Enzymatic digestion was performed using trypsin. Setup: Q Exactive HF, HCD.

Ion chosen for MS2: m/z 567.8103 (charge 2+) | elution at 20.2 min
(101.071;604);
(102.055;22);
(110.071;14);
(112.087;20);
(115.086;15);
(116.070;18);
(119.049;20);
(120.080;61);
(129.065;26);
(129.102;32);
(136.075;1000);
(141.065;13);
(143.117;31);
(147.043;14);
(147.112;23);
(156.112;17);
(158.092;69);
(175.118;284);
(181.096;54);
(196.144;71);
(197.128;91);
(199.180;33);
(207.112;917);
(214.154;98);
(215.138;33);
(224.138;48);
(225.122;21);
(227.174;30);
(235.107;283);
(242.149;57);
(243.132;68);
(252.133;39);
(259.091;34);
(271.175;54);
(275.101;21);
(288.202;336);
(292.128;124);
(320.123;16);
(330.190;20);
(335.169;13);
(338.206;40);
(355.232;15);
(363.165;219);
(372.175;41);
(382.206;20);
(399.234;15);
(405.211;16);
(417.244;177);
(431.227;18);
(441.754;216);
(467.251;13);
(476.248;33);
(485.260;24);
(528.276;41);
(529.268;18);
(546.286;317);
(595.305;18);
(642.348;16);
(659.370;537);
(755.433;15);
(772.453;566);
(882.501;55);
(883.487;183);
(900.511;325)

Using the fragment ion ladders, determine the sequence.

Precursor record: m/z 567.8103 | charge 2+ | neutral mass 1133.606 Da.

y series (read from the C-terminus; start 19.018, water plus a proton):
y1 175.118: +156.100 = R
y2 288.202: +113.084 = L/I
y3 417.244: +129.042 = E
y4 546.286: +129.042 = E
y5 659.370: +113.084 = L/I
y6 772.453: +113.083 = L/I
y7 900.511: +128.058 = Q
What is left from the last y ion to MH+: 234.10 = tentatively A + Y, or F + S, or H + P, order unknown

In the b series, reading runs from the N-terminus and begins at a proton (1.007):
b2 235.107: +234.100 = tentatively A + Y, or F + S, or H + P, order unknown
b3 363.165: +128.058 = Q
b4 476.248: +113.083 = L/I

That gives [234.100 Da]QLLEELR; these steps do not settle the rest. Mass does not tell L from I, so L stands for either.

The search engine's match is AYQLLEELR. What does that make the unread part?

Gap 234.100 -> AY (234.100)
Calculated mass 1133.608 Da; observed 1133.606 Da.

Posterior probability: 0.99
Ion assignments:
mz,ion
136.075,immonium Y
207.112,a2
101.071,immonium Q
772.453,y6
659.370,y5
288.202,y2
900.511,y7
546.286,y4
175.118,y1
235.107,b2
363.165,b3
441.754,y7-H2O^2
883.487,y7-NH3
417.244,y3
292.128,internal YQ
214.154,internal QL-CO
158.092,y1-NH3
243.132,internal LE
242.149,internal QL
882.501,y7-H2O
271.175,y2-NH3
528.276,y4-H2O
372.175,internal LEE
259.091,internal EE
199.180,internal LL-CO
215.138,internal LE-CO
476.248,b4
227.174,internal LL
485.260,internal LLEE
102.055,immonium E
225.122,internal LE-H2O
112.087,immonium R-NH3
330.190,y5^2
642.348,y5-NH3
405.211,internal YQL
399.234,y3-H2O
755.433,y6-NH3
355.232,internal QLL
335.169,a3